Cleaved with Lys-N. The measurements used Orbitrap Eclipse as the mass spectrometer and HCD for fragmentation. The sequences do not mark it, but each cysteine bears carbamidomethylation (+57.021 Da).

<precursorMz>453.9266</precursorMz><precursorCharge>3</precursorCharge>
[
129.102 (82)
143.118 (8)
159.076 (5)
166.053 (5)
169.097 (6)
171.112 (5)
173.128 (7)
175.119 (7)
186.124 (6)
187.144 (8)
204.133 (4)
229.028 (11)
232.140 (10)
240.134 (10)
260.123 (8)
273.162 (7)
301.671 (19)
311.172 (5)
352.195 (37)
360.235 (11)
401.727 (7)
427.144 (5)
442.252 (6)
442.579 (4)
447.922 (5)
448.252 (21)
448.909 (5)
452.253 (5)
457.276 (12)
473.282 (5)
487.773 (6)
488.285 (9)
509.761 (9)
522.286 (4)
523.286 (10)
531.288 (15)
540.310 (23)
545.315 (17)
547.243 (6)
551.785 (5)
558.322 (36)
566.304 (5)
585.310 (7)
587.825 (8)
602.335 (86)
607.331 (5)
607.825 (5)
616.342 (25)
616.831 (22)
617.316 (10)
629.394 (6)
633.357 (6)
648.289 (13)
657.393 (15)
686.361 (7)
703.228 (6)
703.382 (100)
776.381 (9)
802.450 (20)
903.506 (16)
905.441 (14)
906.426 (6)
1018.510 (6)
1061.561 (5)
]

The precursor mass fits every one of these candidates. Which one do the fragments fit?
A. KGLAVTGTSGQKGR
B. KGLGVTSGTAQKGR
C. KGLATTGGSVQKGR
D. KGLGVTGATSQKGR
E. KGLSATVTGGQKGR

Select E (KGLSATVTGGQKGR). Count the b and y ions that match: 11 for A, 9 for B, 9 for C, 9 for D and 23 for E.

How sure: confident, 99%
Marked peaks: 703.38: y7+, 602.34: y6+, 352.20: y7++, 558.32: b6+, 616.34: y13++, 540.31: b6-H2O+, 448.25: parent-NH3+++, 802.45: y8+, 301.67: y6++, 545.32: y5+, 903.51: y9+, 531.29: y11++, 657.39: b7+, 457.28: b5+, 360.24: y3+, 232.14: y2+, 488.29: y4+, 143.12: int GL-CO, 587.83: y12++, 260.12: int SAT, 175.12: y1+, 401.73: y8++, 686.36: y7-NH3+, 585.31: y6-NH3+, 273.16: y5++, 629.39: a7+, 487.77: y10++, 169.10: b2-NH3+, 186.12: b2+, 171.11: int GL, 607.83: y13-NH3++, 452.25: y9++, 159.08: int SA, 607.33: y13-H2O++, 1061.56: y11+, 447.92: parent-H2O+++, 522.29: y11-H2O++